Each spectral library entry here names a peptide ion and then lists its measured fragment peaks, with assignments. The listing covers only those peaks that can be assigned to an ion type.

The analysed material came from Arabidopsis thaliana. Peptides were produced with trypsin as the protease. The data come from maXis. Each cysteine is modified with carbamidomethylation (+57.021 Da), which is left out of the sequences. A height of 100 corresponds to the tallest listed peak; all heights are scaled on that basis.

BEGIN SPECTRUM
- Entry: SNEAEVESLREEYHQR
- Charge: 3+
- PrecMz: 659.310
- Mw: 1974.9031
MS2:
314.097=15 (b3-NH3)
331.124=33 (b3)
385.135=15 (b4-NH3)
402.166=12 (b4)
440.241=11 (y3)
514.176=12 (b5-NH3)
531.208=16 (b5)
586.263=7 (y4-NH3)
609.301=29 (y9++)
653.295=11 (parent-H2O+++)
673.826=20 (y10++)
714.366=7 (y11-H2O++)
723.358=54 (y11++)
732.337=10 (y5)
778.875=16 (y12-H2O++)
787.884=100 (y12++)
823.401=92 (y13++)
878.909=18 (y14-H2O++)
887.924=62 (y14++)
END SPECTRUM
Confidence: 99%

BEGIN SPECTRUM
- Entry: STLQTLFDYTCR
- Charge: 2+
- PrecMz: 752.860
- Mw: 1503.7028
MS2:
284.161=12 (b3-H2O)
325.187=7 (int TLQ-H2O)
343.197=14 (int TLQ)
412.220=27 (b4-H2O)
431.178=17 (y6++)
436.198=10 (y3)
593.270=17 (y9-H2O++)
599.258=56 (y4)
626.351=11 (b6-H2O)
714.288=47 (y5)
861.354=100 (y6)
974.441=56 (y7)
1075.490=81 (y8)
1185.534=12 (y9-H2O)
1203.546=39 (y9)
END SPECTRUM
Confidence: 99%